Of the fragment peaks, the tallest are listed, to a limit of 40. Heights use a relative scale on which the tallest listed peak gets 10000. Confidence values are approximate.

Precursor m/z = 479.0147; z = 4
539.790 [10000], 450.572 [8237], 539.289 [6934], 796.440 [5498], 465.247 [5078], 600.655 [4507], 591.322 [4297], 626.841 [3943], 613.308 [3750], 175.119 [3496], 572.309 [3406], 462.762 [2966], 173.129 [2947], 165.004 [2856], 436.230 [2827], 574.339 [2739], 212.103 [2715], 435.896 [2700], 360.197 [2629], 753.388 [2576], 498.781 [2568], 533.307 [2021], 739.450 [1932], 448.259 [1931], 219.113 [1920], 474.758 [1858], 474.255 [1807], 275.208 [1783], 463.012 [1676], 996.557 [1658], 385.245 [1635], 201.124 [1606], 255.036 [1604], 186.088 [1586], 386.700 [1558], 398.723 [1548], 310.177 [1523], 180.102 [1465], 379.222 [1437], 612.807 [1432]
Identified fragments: 275.208: y2+; 386.700: b7-NH3++; 398.723: y6++; 448.259: y7++; 474.758: prec-NH3++++; 498.781: y8++; 533.307: b4+; 591.322: y10++; 600.655: y15+++; 626.841: y11++; 796.440: y6+; 996.557: y8+
Interpretation: IKQYQAGQTVTC[Carbamidomethyl]FLKK
ID confidence: 99%
Mods: carbamidomethylation on C12
Theoretical neutral mass: 1912.0241 Da
Explained intensity: 28%
Precursor neutral mass: 1912.030 Da
Order taken from the database: K2-Y4, G7-Q8, T11-L14

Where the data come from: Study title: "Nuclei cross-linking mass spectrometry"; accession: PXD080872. This one is from Homo sapiens. Sample details: run type: fraction series; strain: HEK293; material: isolated nuclei; treatment: cross-linked with Azide-A-DSBSO; dose: 4 mM; extract: DBCO-enriched cross-linked peptides. Cleavage enzyme: trypsin. Instrument = Orbitrap Exploris 480; fragmentation = HCD.